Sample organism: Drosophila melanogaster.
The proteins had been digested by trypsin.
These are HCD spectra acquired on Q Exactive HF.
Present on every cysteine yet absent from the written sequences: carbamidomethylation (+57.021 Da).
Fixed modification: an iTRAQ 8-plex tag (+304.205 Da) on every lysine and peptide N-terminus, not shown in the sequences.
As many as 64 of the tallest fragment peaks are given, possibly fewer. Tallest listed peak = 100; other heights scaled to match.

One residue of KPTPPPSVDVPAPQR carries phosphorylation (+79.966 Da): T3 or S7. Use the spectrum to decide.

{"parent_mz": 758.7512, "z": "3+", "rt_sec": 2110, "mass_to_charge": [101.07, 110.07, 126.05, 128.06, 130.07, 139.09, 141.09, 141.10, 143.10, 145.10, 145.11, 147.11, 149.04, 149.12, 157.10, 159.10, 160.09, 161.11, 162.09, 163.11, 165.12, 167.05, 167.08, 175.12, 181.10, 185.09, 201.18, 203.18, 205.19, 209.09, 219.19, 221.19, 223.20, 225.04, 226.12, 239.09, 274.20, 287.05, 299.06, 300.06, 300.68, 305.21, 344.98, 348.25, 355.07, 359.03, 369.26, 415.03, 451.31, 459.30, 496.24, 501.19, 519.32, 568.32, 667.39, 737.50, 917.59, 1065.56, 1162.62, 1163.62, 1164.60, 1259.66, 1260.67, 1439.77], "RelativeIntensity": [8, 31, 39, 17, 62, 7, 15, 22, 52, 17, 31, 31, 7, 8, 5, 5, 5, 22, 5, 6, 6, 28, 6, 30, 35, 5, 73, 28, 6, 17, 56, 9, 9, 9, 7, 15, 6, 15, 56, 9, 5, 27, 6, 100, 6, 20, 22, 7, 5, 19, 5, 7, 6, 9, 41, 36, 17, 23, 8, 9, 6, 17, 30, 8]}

Modification at T3 explains y10 at 1065.56, y11 at 1162.62 and y12 at 1259.66; modification at S7 does not. So it is T3: KPT[Phospho]PPPSVDVPAPQR.

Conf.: firm
Ion assignments: 175.12 (y1); 568.32 (y5); 667.39 (y6); 1065.56 (y10); 1162.62 (y11); 1259.66 (y12); 737.50 (b1); 369.26 (b1^2+); 1439.77 (y14-H3PO4); 917.59 (b3-H3PO4); 459.30 (b3-H3PO4^2+); 101.07 (Q immonium); 1163.62 (y11 isotope)